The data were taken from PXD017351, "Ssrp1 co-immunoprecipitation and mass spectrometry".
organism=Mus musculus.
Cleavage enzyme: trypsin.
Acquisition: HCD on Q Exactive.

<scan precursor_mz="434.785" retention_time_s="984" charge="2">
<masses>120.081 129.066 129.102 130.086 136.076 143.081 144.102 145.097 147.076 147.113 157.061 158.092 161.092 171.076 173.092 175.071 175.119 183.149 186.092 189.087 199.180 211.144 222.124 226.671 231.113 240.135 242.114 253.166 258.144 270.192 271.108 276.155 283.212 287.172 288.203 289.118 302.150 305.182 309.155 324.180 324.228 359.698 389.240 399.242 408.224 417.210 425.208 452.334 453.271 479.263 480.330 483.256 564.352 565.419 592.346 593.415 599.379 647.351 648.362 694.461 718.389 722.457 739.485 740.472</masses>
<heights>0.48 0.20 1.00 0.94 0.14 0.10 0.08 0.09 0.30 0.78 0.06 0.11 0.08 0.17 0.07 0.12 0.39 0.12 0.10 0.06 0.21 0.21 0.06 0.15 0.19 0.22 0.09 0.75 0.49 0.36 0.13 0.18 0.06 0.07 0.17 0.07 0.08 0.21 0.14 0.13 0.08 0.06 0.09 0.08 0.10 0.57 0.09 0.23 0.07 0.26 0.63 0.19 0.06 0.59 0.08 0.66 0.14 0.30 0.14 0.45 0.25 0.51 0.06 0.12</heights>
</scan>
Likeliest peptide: LRPLLEK (0.95)
Modifications: none
Theoretical neutral mass: 867.5542 Da
Matched intensity: 54%
Source protein: POU domain, class 5, transcription factor 1 (Pou5f1, P20263)
Position in protein: 193-199
Species: Mus musculus
Neutral mass: 867.555 Da
Stretches of unproven order: L1-R2, P3-L4
Ion assignments: y1-H2O (129.102), y1-NH3 (130.086), y1 (147.113), b2-NH3 (253.166), y2-H2O (258.144), b2 (270.192), y2 (276.155), b5-H2O++ (288.203), int PLL (324.228), y3 (389.240), a4 (452.334), int PLLE (453.271), b4 (480.330), a5 (565.419), b5 (593.415), y5 (599.379), a6 (694.461), b6 (722.457)